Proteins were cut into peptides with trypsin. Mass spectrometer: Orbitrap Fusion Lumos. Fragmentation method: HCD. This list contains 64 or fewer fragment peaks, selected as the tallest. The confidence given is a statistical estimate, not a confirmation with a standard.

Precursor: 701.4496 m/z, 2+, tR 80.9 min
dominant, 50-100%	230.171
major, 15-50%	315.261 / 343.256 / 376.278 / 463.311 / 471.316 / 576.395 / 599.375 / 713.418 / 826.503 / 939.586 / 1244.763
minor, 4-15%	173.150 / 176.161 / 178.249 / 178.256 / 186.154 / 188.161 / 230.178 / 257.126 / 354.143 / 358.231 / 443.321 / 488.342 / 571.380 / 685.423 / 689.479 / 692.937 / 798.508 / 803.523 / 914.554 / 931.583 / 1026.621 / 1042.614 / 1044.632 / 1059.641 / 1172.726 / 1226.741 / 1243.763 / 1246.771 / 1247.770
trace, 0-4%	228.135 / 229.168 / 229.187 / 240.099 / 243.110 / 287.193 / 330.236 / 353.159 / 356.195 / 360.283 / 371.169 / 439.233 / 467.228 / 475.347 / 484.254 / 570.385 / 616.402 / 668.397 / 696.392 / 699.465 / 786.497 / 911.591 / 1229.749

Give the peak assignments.
228.135: int. NL
230.171: tag ion
243.110: int. QN
257.126: int. QQ
315.261: a1
343.256: b1
356.195: int. QNL
371.169: int. QQN
376.278: y1
443.321: a2
463.311: y2
471.316: b2
484.254: int. QQNL
571.380: a3
576.395: y3
599.375: b3
685.423: a4
689.479: y4
692.937: prec-NH3 2+
696.392: b4-NH3
713.418: b4
786.497: y5-NH3
798.508: a5
803.523: y5
826.503: b5
911.591: a6
914.554: y6-NH3
931.583: y6
939.586: b6
1026.621: b7
1042.614: y7-NH3
1059.641: y7

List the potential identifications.
* [TMT6plex]-LQQNLISK[TMT6plex]	firm

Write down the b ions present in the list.
b1, b2, b3, b4, b5, b6 and b7.

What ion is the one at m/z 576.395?
Assignment for m/z 576.395: y3, i.e. the last 3 residues (ISK), charge 1+.